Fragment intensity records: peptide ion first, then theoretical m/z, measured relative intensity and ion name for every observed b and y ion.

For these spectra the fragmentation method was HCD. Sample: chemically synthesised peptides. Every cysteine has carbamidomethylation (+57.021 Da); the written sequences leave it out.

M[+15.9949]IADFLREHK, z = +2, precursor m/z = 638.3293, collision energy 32
```
(147.113 | 21) <y1>
(261.127 | 33) <b2>
(284.172 | 16) <y2>
(332.164 | 22) <b3>
(413.214 | 5) <y3>
(415.238 | 6) <y6^2+>
(447.191 | 11) <b4>
(472.751 | 4) <y7^2+>
(496.747 | 2) <b8^2+>
(508.270 | 16) <y8^2+>
(564.812 | 5) <y9^2+>
(565.277 | 6) <b9^2+>
(569.315 | 13) <y4>
(594.259 | 3) <b5>
(682.399 | 14) <y5>
(829.468 | 40) <y6>
(863.444 | 4) <b7>
(944.495 | 45) <y7>
(992.487 | 16) <b8>
(1015.532 | 100) <y8>
(1128.616 | 11) <y9>
```

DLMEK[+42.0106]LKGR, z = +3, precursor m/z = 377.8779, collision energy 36
```
(175.119 | 28) <y1>
(229.118 | 8) <b2>
(232.140 | 58) <y2>
(237.163 | 2) <y4^2+>
(322.216 | 40) <y5^2+>
(360.235 | 78) <y3>
(386.737 | 19) <y6^2+>
(452.258 | 18) <y7^2+>
(473.319 | 100) <y4>
(643.425 | 71) <y5>
(772.468 | 52) <y6>
```

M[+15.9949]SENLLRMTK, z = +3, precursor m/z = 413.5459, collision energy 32
```
(147.113 | 99) <y1>
(235.075 | 10) <b2>
(248.160 | 29) <y2>
(268.155 | 22) <y4^2+>
(324.697 | 49) <y5^2+>
(379.201 | 19) <y3>
(381.239 | 66) <y6^2+>
(438.260 | 95) <y7^2+>
(478.160 | 4) <b4>
(502.781 | 42) <y8^2+>
(535.302 | 51) <y4>
(546.298 | 46) <y9^2+>
(648.386 | 100) <y5>
(761.470 | 42) <y6>
(860.429 | 4) <b7>
(875.513 | 32) <y7>
```

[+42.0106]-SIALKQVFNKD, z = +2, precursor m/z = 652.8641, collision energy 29
```
(243.134 | 24) <b2>
(262.140 | 33) <y2>
(314.171 | 100) <b3>
(376.183 | 23) <y3>
(427.255 | 23) <b4>
(439.740 | 3) <y7^2+>
(496.282 | 11) <y8^2+>
(523.251 | 22) <y4>
(531.801 | 21) <y9^2+>
(555.350 | 2) <b5>
(586.345 | 4) <b10^2+>
(588.343 | 11) <y10^2+>
(622.320 | 10) <y5>
(683.409 | 18) <b6>
(750.378 | 16) <y6>
(782.477 | 27) <b7>
(878.473 | 35) <y7>
(929.545 | 20) <b8>
(991.557 | 24) <y8>
(1043.588 | 14) <b9>
(1062.594 | 19) <y9>
```

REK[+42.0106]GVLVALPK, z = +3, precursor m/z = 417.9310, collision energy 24
```
(147.113 | 3) <y1>
(228.632 | 7) <b3^2+>
(244.166 | 55) <y2>
(257.143 | 10) <b4^2+>
(264.181 | 9) <y5^2+>
(306.677 | 5) <b5^2+>
(320.723 | 7) <y6^2+>
(357.250 | 12) <y3>
(363.219 | 4) <b6^2+>
(412.753 | 2) <b7^2+>
(428.287 | 49) <y4>
(456.257 | 9) <b3>
(513.278 | 54) <b4>
(527.355 | 59) <y5>
(612.346 | 100) <b5>
(640.439 | 46) <y6>
(725.430 | 41) <b6>
(739.508 | 2) <y7>
(796.529 | 2) <y8>
(824.499 | 2) <b7>
(895.536 | 2) <b8>
```

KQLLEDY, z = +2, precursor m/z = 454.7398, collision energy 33
```
(182.081 | 100) <y1>
(257.161 | 10) <b2>
(297.108 | 27) <y2>
(370.245 | 21) <b3>
(483.329 | 17) <b4>
(612.372 | 12) <b5>
(727.398 | 23) <b6>
```

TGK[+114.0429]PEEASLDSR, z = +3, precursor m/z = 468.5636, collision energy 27
```
(159.076 | 13) <b2>
(175.119 | 8) <y1>
(245.635 | 7) <y4^2+>
(262.151 | 43) <y2>
(289.151 | 4) <y5^2+>
(314.158 | 2) <b5^2+>
(324.669 | 2) <y6^2+>
(377.178 | 61) <y3>
(378.680 | 10) <b6^2+>
(401.214 | 31) <b3>
(414.198 | 7) <b7^2+>
(457.714 | 2) <b8^2+>
(490.262 | 46) <y4>
(498.267 | 2) <b4>
(502.238 | 14) <y9^2+>
(577.294 | 100) <y5>
(615.286 | 3) <b11^2+>
(623.307 | 6) <y10^2+>
(627.310 | 13) <b5>
(648.331 | 41) <y6>
(756.352 | 25) <b6>
(777.374 | 11) <y7>
(827.389 | 12) <b7>
(906.416 | 3) <y8>
(914.421 | 8) <b8>
(1003.469 | 8) <y9>
```

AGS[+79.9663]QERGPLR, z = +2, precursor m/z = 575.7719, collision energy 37
```
(129.066 | 6) <b2>
(175.119 | 100) <y1>
(299.693 | 29) <y5^2+>
(364.214 | 8) <y6^2+>
(385.256 | 10) <y3>
(428.243 | 27) <y7^2+>
(442.277 | 44) <y4>
(727.421 | 4) <y6>
```

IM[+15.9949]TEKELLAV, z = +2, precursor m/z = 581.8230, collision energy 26
```
(118.086 | 37) <y1>
(189.123 | 100) <y2>
(261.127 | 30) <b2>
(302.207 | 7) <y3>
(362.174 | 5) <b3>
(374.681 | 3) <b6^2+>
(431.223 | 20) <b7^2+>
(487.765 | 24) <b8^2+>
(491.217 | 10) <b4>
(523.284 | 36) <b9^2+>
(525.281 | 4) <y9^2+>
(619.312 | 4) <b5>
(672.429 | 3) <y6>
(748.355 | 18) <b6>
(801.472 | 5) <y7>
(861.439 | 54) <b7>
(902.519 | 53) <y8>
(1045.560 | 25) <b9>
(1049.555 | 8) <y9>
```

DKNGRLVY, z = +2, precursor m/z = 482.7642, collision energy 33
```
(182.081 | 29) <y1>
(244.129 | 7) <b2>
(281.150 | 3) <y2>
(286.151 | 4) <b5^2+>
(342.693 | 5) <b6^2+>
(358.172 | 2) <b3>
(392.227 | 7) <b7^2+>
(425.251 | 12) <y7^2+>
(571.295 | 5) <b5>
(607.356 | 30) <y5>
(684.379 | 5) <b6>
(721.399 | 100) <y6>
(783.447 | 8) <b7>
```

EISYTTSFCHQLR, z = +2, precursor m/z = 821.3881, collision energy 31
```
(175.119 | 24) <y1>
(243.134 | 33) <b2>
(288.203 | 16) <y2>
(330.166 | 18) <b3>
(416.262 | 18) <y3>
(474.229 | 7) <y7^2+>
(493.229 | 2) <b4>
(524.753 | 11) <y8^2+>
(553.320 | 35) <y4>
(575.277 | 29) <y9^2+>
(656.809 | 14) <y10^2+>
(700.325 | 29) <y11^2+>
(713.351 | 46) <y5>
(756.867 | 4) <y12^2+>
(860.420 | 49) <y6>
(929.425 | 3) <b8>
(947.452 | 79) <y7>
(1048.499 | 98) <y8>
(1149.547 | 100) <y9>
(1226.515 | 3) <b10>
(1312.610 | 27) <y10>
(1354.573 | 3) <b11>
(1399.642 | 60) <y11>
```

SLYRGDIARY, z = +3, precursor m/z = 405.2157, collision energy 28
```
(182.081 | 4) <y1>
(201.123 | 4) <b2>
(409.219 | 4) <y3>
(425.730 | 18) <y7^2+>
(507.262 | 100) <y8^2+>
(522.303 | 3) <y4>
(563.804 | 13) <y9^2+>
(692.336 | 1) <b6>
(694.352 | 2) <y6>
```

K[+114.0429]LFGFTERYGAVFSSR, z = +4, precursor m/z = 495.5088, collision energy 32
```
(175.095 | 1) <y3^2+>
(175.119 | 10) <y1>
(248.629 | 11) <y4^2+>
(262.151 | 9) <y2>
(349.183 | 52) <y3>
(356.229 | 13) <b2>
(495.261 | 7) <b12^3+>
(496.251 | 100) <y4>
(503.298 | 9) <b3>
(521.775 | 3) <y9^2+>
(547.293 | 3) <b8^2+>
(560.319 | 7) <b4>
(586.296 | 10) <y10^2+>
(595.320 | 5) <y5>
(636.820 | 29) <y11^2+>
(657.336 | 10) <b10^2+>
(666.357 | 1) <y6>
(692.854 | 24) <b11^2+>
(707.388 | 3) <b5>
(710.354 | 10) <y12^2+>
(723.378 | 2) <y7>
(738.865 | 30) <y13^2+>
(742.388 | 4) <b12^2+>
(812.399 | 5) <y14^2+>
(886.442 | 2) <y8>
(1384.701 | 2) <b11>
```